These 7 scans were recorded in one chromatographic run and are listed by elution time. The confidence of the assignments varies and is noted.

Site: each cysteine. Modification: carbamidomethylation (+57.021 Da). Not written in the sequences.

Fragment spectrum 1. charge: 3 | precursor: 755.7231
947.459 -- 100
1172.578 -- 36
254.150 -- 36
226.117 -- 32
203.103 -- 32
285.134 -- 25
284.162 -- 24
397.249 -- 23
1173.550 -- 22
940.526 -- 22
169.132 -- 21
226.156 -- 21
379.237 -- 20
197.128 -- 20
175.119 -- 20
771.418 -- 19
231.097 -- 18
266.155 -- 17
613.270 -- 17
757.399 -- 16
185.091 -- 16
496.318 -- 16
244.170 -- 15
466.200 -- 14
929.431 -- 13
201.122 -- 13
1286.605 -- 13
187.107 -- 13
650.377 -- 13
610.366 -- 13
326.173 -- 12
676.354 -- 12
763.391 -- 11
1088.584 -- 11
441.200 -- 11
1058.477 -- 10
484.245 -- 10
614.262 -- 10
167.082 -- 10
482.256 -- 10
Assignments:
482.256,y4
676.354,y6
947.459,y9
1172.578,y11
1286.605,y12
231.097,b2
484.245,b5
929.431,y9-H2O
1058.477,y10-NH3
203.103,a2
254.150,internal-PGV
284.162,internal-PVS
613.270,internal-PSSGHF
Likeliest peptide: TEPGVPVSLVNPQPSSGHFSTK
Chance of being right: 90%
Other candidates: none
Calculated monoisotopic mass: 2264.1437 Da
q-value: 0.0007
Protein: Leucine--tRNA ligase, cytoplasmic (Lars1, Q8BMJ2)
Protein positions: 1065-1086
Order not shown by the fragments: T1-E2, P3-V5, P6-V10, P12-Q13, P14-S16, G17-H18, F19-K22

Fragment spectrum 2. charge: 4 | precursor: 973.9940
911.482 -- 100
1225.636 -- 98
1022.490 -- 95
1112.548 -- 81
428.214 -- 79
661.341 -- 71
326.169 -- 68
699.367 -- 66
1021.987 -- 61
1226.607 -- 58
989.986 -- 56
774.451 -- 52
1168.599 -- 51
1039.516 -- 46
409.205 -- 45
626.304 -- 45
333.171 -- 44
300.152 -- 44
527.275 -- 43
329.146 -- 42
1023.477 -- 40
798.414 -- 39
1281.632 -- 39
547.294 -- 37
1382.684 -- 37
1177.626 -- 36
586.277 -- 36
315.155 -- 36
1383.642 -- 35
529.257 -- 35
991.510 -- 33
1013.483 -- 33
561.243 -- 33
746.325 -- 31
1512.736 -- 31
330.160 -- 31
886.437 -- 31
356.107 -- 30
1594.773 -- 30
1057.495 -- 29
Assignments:
333.171,y3
547.294,y5
661.341,y6
774.451,y7
911.482,y8
1168.599,y10
886.437,y15++
1021.987,y18++
1057.495,y19++
300.152,b3
428.214,b4
527.275,b5
1112.548,b11
1225.636,b12
1013.483,y18-NH3++
1382.684,y25-NH3++
326.169,internal-DIP
330.160,internal-DLT
626.304,internal-PDLTQA
1022.490,y18++ isotope
Likeliest peptide: VAEQVGIDKGDIPDLTQAPSSLM(ox)ETLEQHLNTLEGK
Chance of being right: 90%
Other candidates: none
Calculated monoisotopic mass: 3891.9412 Da
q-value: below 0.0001
Protein: Clathrin coat assembly protein AP180 (Snap91, Q61548)
Protein positions: 253-288
Order not shown by the fragments: V1-E3, G6-D11, P13-Q17, P19-S21, L22-L26, E27-Q28, T32-L33, E34-K36

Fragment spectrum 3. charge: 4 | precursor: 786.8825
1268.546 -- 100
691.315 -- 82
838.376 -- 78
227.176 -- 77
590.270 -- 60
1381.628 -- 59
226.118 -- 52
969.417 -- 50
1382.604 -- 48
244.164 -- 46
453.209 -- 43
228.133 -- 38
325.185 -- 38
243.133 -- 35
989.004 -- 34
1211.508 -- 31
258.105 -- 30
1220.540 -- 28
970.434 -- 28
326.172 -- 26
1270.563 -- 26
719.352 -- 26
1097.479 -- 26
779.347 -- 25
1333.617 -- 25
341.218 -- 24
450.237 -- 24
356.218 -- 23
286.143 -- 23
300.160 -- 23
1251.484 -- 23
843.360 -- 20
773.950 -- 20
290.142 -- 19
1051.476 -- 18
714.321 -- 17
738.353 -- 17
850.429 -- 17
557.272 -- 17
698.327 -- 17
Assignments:
290.142,y2
453.209,y3
590.270,y4
691.315,y5
838.376,y6
969.417,y7
1097.479,y8
1211.508,y9
1268.546,y10
1381.628,y11
227.176,b2
356.218,b3
226.118,internal-PQ
228.133,internal-NL
243.133,internal-LE
258.105,internal-ADA
325.185,internal-PQV
Likeliest peptide: LLEMNLM(ox)HAPQVADAILGNQMFTHYDR
Chance of being right: 55%
Other candidates: LLEM(ox)NLMHAPQVADAILGNQMFTHYDR - 30%
The doubt is over which residue is modified.

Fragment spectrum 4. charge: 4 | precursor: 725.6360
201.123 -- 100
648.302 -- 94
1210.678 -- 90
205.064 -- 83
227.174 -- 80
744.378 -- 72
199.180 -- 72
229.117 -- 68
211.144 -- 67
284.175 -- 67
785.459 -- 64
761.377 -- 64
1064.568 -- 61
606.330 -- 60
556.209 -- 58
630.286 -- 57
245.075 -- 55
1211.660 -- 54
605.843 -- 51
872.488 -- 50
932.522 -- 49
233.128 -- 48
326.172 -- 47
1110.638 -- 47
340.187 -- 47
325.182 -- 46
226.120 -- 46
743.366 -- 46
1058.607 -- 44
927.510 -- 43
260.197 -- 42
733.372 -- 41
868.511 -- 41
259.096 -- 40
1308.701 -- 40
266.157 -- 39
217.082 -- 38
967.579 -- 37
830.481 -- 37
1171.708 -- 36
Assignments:
872.488,y7
1210.678,y10
605.843,y10++
648.302,b7
761.377,b8
266.157,y2-H2O
630.286,b7-H2O
743.366,b8-H2O
233.128,a2
Likeliest peptide: M(ox)ITSAAGIISLLDEEEPQLKEFALHK
Chance of being right: 60%
Other candidates: none

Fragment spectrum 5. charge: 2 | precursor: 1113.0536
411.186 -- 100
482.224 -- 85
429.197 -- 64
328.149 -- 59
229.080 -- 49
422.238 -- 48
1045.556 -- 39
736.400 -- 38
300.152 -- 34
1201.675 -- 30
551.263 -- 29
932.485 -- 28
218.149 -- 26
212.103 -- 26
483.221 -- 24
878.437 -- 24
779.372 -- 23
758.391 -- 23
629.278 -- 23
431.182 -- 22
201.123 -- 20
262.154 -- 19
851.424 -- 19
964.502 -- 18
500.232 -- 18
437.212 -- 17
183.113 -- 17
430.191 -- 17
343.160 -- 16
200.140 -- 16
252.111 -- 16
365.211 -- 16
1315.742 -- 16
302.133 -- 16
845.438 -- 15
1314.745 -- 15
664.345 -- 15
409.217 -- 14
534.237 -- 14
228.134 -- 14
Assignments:
218.149,y2
365.211,y3
422.238,y4
736.400,y7
851.424,y8
964.502,y9
229.080,b2
328.149,b3
429.197,b4
500.232,b5
629.278,b6
200.140,y2-H2O
201.123,y2-NH3
411.186,b4-H2O
482.224,b5-H2O
300.152,a3
228.134,internal-NI
302.133,internal-TAE
430.191,internal-LDSN
Likeliest peptide: (ac)-GEVTAEEVEKFLDSNIGFAK
Chance of being right: 99%
Other candidates: none
Calculated monoisotopic mass: 2224.0899 Da
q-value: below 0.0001
Protein: Rod cGMP-specific 3',5'-cyclic phosphodiesterase subunit alpha (Pde6a, P27664)
Protein positions: 2-21
Order not shown by the fragments: G1-E2, E7-F11, S14-I16, A19-K20

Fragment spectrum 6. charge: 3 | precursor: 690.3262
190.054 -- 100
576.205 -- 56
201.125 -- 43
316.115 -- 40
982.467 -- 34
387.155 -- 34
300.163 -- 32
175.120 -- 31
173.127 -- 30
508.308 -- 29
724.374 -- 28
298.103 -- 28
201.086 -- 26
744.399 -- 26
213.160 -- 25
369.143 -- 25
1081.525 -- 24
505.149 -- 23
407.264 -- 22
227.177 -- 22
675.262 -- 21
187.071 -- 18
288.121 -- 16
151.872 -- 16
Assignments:
407.264,y3
508.308,y4
724.374,y6
982.467,y8
1081.525,y9
190.054,b1
505.149,b4
576.205,b5
675.262,b6
187.071,internal-EG
201.086,internal-EA
213.160,internal-IV
Likeliest peptide: (ac)-M(ox)EGEAVEAIVEESETFIK
Chance of being right: 90%
Other candidates: none
Calculated monoisotopic mass: 2067.9558 Da
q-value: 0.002
Protein: Transcriptional repressor CTCF (Ctcf, Q61164)
Protein positions: 1-18
Order not shown by the fragments: E2-E4, E7-I9, S13-E14, F16-K18

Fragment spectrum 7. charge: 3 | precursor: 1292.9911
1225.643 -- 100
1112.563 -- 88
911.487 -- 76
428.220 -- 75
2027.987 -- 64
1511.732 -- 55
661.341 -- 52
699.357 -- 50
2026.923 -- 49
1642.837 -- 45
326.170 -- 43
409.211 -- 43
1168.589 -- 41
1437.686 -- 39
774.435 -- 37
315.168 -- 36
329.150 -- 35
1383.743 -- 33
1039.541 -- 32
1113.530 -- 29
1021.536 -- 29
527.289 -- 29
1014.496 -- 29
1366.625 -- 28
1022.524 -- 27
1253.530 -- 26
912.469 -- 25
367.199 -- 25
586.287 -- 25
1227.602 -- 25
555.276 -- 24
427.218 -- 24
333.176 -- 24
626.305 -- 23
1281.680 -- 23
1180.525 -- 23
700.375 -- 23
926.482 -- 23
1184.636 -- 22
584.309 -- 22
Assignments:
333.176,y3
661.341,y6
774.435,y7
911.487,y8
1039.541,y9
1168.589,y10
1281.680,y11
1642.837,y14
428.220,b4
527.289,b5
584.309,b6
1112.563,b11
1225.643,b12
315.168,y3-H2O
1021.536,y9-H2O
1022.524,y9-NH3
326.170,internal-DIP
427.218,internal-PDLT
555.276,internal-PDLTQ
Likeliest peptide: VAEQVGIDKGDIPDLTQAPSSLMETLEQHLNTLEGK
Chance of being right: 90%
Other candidates: none
Calculated monoisotopic mass: 3875.9463 Da
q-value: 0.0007
Protein: Clathrin coat assembly protein AP180 (Snap91, Q61548)
Protein positions: 253-288
Order not shown by the fragments: V1-Q4, I7-D11, P13-L22, M23-T25, N31-L33, E34-K36

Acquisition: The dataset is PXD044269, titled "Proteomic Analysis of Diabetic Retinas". Biological source: Mus musculus. Sample details: strain: C57BL/6J; material: retina; extract: global proteome (no glycan enrichment). The digest was prepared with trypsin. MS2 spectra: HCD, acquired on LTQ Orbitrap Velos.